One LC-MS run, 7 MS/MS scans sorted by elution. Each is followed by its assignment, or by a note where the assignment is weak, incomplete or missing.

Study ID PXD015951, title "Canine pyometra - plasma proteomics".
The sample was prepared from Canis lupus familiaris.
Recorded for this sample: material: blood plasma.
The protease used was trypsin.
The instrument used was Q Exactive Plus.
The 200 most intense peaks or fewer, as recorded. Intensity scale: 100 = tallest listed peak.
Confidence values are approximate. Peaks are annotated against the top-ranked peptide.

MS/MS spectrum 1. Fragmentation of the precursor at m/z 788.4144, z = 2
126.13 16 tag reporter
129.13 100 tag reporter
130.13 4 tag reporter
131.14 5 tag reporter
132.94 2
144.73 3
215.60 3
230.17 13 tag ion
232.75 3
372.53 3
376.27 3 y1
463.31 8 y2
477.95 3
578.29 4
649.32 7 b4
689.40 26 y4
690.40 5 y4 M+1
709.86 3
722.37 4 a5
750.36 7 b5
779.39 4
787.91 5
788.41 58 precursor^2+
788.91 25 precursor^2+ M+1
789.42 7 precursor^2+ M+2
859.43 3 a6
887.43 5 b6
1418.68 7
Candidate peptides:
1. [TMT6plex]-SC[Carbamidomethyl]TATHPESK[TMT6plex] (0.99)

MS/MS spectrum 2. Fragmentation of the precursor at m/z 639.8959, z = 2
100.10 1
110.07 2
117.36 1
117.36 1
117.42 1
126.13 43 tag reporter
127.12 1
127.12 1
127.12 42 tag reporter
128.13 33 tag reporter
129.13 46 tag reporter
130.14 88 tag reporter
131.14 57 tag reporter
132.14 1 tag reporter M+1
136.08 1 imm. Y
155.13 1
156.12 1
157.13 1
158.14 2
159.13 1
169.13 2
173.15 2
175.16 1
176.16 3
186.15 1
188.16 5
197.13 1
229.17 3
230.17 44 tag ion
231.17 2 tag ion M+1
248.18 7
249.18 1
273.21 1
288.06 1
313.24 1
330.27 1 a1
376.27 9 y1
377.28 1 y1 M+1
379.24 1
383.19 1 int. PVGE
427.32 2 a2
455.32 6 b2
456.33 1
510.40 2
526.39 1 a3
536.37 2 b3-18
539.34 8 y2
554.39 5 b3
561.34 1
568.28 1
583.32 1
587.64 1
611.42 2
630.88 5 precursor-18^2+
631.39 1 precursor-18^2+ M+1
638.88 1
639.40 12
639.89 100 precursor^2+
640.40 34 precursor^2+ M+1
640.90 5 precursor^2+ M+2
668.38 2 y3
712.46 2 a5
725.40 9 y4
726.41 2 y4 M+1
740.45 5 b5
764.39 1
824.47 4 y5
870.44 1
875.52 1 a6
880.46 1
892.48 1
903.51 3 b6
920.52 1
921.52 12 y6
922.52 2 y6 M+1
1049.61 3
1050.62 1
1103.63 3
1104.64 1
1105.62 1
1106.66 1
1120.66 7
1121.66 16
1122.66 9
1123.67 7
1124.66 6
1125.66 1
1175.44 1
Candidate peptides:
1. K[TMT6plex]PVGEYK[TMT6plex] (0.90)

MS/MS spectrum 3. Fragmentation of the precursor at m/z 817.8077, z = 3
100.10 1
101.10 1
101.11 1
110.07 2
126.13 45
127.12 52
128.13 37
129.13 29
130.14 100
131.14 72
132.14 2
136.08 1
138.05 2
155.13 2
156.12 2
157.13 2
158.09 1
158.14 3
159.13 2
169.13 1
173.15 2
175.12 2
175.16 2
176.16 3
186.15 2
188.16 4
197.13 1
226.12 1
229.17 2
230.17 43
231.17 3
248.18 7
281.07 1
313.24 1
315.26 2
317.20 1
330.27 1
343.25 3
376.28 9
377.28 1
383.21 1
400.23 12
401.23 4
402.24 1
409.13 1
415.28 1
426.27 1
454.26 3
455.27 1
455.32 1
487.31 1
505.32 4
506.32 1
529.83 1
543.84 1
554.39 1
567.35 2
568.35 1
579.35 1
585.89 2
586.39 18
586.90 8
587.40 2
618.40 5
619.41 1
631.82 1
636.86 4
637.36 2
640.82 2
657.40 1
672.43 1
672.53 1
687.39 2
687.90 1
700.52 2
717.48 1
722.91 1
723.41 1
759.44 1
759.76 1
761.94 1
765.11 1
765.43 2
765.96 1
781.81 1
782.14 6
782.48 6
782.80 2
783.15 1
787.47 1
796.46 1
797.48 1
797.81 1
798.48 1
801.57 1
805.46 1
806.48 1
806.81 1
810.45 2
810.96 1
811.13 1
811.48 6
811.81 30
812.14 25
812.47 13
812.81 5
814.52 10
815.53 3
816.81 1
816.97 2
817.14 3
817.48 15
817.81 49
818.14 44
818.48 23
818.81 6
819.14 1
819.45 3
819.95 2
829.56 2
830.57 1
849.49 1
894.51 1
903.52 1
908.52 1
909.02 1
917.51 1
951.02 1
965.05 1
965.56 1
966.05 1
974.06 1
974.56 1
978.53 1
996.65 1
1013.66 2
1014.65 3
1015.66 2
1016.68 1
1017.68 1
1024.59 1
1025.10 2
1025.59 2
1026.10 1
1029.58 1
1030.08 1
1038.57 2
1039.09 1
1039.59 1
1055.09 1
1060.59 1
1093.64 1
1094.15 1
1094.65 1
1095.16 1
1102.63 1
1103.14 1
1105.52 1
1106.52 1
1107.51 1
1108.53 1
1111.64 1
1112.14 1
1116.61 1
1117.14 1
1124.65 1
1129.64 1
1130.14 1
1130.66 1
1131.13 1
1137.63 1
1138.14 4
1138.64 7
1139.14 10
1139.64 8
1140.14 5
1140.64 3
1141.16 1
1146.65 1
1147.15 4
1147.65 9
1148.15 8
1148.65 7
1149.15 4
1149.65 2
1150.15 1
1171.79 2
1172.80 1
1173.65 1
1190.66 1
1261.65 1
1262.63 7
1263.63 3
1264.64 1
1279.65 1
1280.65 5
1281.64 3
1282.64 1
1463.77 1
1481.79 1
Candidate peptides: unidentified

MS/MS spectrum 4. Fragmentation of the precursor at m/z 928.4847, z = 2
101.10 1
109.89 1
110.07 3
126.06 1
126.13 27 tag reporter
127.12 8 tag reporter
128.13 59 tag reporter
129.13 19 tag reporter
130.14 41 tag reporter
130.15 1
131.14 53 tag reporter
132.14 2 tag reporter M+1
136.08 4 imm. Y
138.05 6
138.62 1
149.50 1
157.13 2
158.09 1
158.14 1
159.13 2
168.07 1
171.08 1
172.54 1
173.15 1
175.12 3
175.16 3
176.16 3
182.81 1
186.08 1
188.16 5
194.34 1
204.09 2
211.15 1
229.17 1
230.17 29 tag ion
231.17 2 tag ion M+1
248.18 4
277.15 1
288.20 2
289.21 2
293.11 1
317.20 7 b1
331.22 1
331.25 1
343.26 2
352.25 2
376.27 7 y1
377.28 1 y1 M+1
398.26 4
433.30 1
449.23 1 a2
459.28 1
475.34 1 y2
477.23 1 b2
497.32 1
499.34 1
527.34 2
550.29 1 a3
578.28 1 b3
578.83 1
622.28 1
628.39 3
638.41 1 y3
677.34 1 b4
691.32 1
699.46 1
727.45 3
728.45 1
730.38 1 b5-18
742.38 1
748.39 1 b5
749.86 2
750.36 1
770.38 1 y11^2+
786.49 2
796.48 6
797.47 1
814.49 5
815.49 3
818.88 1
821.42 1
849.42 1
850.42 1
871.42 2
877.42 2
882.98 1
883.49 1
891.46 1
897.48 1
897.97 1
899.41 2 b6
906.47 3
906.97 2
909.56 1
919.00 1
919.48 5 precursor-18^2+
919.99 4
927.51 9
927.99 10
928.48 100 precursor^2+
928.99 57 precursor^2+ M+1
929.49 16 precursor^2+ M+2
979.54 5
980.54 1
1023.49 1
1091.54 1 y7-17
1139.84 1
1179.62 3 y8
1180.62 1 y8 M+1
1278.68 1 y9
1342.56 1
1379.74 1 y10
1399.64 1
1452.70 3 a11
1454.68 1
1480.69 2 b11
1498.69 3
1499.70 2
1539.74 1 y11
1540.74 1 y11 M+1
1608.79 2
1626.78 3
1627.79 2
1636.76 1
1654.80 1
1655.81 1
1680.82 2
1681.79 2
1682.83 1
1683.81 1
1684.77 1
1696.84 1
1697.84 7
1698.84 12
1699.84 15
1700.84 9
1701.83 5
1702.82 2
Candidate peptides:
1. [TMT6plex]-SC[Carbamidomethyl]TVAEYGVYVK[TMT6plex] with a sodium ion in place of a proton (+21.982 Da) (unlocalised) (0.90)

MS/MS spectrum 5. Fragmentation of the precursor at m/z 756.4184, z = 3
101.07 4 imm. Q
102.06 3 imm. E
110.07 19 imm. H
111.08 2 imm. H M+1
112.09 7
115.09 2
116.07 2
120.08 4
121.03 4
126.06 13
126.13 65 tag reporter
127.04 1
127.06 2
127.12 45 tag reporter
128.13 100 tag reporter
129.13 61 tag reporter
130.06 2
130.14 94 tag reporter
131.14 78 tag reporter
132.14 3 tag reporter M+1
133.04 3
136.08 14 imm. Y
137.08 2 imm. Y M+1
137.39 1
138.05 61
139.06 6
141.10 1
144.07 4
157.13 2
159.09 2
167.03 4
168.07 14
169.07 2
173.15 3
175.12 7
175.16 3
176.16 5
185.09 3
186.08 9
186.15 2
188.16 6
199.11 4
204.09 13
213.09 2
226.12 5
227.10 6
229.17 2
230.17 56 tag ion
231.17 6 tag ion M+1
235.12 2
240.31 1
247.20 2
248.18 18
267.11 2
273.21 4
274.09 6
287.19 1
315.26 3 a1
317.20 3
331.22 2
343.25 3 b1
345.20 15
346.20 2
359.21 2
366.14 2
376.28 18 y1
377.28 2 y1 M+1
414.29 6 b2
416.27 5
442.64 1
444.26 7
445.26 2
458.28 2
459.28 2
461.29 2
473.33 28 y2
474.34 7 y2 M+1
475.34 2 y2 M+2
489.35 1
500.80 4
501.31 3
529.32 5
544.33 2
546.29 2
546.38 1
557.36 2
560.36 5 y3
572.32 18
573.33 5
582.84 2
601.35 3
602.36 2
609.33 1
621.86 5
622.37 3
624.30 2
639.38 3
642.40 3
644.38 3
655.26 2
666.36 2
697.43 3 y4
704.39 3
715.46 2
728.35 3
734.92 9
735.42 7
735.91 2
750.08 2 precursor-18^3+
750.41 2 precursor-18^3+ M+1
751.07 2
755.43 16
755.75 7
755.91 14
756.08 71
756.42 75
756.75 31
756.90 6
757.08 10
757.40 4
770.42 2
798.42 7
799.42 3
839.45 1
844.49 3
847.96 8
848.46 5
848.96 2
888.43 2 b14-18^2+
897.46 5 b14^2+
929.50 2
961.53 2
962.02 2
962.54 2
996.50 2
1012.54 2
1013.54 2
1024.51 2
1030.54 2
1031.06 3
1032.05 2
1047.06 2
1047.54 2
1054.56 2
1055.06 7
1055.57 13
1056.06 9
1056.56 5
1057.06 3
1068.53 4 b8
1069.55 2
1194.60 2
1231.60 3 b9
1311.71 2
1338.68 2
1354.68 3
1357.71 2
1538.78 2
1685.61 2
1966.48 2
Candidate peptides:
1. [TMT6plex]-LAPPSEEDYPQLHSPK[TMT6plex] picked at isotope +1 (0.90)

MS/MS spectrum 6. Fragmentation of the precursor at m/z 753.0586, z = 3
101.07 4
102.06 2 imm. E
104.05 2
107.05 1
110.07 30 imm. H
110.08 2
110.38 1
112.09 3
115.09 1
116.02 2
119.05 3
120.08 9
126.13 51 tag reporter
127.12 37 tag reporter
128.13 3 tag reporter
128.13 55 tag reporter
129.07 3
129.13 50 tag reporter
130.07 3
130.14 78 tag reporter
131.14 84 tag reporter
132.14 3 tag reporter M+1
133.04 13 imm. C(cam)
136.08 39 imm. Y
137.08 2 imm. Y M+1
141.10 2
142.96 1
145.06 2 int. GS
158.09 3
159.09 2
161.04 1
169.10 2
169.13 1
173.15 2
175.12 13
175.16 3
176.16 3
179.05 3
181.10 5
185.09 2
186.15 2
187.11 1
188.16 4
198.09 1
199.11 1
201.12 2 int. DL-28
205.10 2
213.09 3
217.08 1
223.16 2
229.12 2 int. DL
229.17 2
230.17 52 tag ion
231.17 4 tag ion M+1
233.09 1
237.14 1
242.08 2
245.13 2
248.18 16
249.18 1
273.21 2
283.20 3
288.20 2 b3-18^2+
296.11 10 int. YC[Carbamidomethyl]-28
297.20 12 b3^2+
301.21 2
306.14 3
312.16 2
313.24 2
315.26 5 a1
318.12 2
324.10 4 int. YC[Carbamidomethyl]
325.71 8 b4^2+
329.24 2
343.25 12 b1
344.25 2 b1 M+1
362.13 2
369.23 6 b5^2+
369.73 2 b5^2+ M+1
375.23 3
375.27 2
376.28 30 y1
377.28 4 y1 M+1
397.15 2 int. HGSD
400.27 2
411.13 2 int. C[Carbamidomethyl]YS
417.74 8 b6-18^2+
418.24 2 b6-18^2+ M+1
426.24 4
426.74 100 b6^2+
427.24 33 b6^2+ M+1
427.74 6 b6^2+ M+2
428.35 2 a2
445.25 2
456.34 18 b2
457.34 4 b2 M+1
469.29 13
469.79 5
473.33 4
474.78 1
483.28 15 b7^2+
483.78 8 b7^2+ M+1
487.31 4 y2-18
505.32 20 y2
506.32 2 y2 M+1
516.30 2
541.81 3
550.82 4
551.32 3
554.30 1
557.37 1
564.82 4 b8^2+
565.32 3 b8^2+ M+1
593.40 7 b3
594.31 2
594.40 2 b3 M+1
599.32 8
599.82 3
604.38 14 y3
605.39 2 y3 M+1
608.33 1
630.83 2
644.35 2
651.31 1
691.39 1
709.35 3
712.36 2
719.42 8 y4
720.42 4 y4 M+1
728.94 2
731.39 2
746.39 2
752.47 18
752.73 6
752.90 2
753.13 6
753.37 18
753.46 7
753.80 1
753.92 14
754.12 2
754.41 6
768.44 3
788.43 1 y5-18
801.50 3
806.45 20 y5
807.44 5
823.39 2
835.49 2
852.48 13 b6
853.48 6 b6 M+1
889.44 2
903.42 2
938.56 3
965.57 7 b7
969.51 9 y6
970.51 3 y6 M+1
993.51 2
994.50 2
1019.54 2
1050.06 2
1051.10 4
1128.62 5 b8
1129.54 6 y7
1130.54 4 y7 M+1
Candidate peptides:
1. [TMT6plex]-LIHGSDLYC[Carbamidomethyl]YSDVEK[TMT6plex] (0.99)

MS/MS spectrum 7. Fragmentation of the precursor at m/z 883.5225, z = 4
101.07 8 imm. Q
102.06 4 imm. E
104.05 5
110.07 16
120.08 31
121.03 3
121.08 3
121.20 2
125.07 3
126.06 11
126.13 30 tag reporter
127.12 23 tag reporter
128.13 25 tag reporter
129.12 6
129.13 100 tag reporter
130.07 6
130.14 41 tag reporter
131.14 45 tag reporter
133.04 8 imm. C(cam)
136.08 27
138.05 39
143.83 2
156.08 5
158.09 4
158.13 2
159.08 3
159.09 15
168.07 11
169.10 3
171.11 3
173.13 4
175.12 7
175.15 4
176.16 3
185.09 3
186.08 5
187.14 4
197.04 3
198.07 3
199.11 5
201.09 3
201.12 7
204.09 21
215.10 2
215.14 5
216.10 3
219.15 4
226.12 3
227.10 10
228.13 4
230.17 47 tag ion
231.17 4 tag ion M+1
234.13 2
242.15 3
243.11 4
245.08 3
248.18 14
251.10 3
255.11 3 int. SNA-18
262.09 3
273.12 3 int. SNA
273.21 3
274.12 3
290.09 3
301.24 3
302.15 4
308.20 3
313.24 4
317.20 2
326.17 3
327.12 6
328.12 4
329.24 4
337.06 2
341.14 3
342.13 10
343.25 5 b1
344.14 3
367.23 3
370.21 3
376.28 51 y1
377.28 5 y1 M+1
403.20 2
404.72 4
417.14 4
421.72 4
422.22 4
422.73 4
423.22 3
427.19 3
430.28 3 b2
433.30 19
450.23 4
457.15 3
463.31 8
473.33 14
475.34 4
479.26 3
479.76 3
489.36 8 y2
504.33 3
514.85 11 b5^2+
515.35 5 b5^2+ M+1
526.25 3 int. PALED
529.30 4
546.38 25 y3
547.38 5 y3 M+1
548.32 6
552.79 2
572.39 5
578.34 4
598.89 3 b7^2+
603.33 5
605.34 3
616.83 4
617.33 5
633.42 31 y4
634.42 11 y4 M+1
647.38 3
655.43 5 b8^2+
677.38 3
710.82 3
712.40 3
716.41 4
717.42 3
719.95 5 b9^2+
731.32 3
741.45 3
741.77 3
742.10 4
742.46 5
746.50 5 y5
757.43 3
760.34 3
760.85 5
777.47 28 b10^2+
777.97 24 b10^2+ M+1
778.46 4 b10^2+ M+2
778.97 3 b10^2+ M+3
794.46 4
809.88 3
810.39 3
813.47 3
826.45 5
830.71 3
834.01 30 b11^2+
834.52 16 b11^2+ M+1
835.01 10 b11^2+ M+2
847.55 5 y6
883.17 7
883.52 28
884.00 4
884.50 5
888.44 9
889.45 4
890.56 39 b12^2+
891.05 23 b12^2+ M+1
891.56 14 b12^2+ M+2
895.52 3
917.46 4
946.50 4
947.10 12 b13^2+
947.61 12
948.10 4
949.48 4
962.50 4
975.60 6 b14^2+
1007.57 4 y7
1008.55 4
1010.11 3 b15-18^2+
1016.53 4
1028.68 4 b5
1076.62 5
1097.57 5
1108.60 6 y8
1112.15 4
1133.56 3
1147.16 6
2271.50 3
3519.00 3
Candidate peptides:
1. [TMT6plex]-LSLQK[TMT6plex]PALEDLLLGSNASLTC[Carbamidomethyl]TLSGLK[TMT6plex] picked at isotope +1 (0.85)
2. [TMT6plex]-LSLQK[TMT6plex]PALEDLLLGSN[Deamidated]ASLTC[Carbamidomethyl]TLSGLK[TMT6plex] (0.15)
The extra dalton could be deamidation or an isotope peak.